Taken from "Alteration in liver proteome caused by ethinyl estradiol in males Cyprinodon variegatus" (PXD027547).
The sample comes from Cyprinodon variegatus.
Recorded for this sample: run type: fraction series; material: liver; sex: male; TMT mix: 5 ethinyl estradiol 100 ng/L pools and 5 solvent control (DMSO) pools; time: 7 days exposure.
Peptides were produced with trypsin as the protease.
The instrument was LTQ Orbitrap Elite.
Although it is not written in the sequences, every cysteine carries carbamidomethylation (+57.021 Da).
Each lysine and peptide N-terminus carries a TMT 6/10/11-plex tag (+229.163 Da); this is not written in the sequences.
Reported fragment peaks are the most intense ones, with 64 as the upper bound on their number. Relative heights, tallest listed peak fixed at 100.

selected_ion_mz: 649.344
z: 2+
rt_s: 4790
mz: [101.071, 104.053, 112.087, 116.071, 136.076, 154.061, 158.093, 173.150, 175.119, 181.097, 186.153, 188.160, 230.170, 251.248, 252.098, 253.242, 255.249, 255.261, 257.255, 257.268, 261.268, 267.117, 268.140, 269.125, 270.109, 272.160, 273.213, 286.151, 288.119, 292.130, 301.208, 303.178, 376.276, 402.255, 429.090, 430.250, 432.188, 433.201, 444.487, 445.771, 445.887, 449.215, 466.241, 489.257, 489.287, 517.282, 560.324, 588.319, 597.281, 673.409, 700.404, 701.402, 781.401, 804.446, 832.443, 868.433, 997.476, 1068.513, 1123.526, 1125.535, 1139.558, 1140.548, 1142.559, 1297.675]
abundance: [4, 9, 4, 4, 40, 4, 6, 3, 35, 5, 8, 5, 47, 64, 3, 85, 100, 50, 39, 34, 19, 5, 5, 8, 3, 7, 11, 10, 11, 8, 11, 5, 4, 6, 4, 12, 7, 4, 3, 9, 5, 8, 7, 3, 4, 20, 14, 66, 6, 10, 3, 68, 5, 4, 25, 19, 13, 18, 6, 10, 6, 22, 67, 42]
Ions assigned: y1+ = 175.119, y2+ = 303.178, y3+ = 466.241, y4+ = 597.281, y6+ = 781.401, y7+ = 868.433, y8+ = 997.476, b1+ = 301.208, b2+ = 430.250, b3+ = 517.282, b4+ = 588.319, b5+ = 701.402, b6+ = 832.443, y1-NH3+ = 158.093, y2-NH3+ = 286.151, y3-NH3+ = 449.215, a1+ = 273.213, a2+ = 402.255, a3+ = 489.287, a4+ = 560.324, a5+ = 673.409, a6+ = 804.446, parent+ = 1297.675, internal ESA-H2O = 270.109, internal SAL = 272.160, internal ESA = 288.119, imm Q = 101.071, imm M = 104.053, imm R-NH3 = 112.087, imm Y = 136.076, intact tag = 230.170
Sequence: AESALMYQR 0.99
Monoisotopic mass: 1296.6699 Da
Bond coverage: 8 of 8
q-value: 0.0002
Source protein: Glutathione S-transferase rho (A0A3Q2E7J5)
Taxon: Cyprinodon variegatus
Observed mass: 1296.673 Da
Order not shown by the fragments: none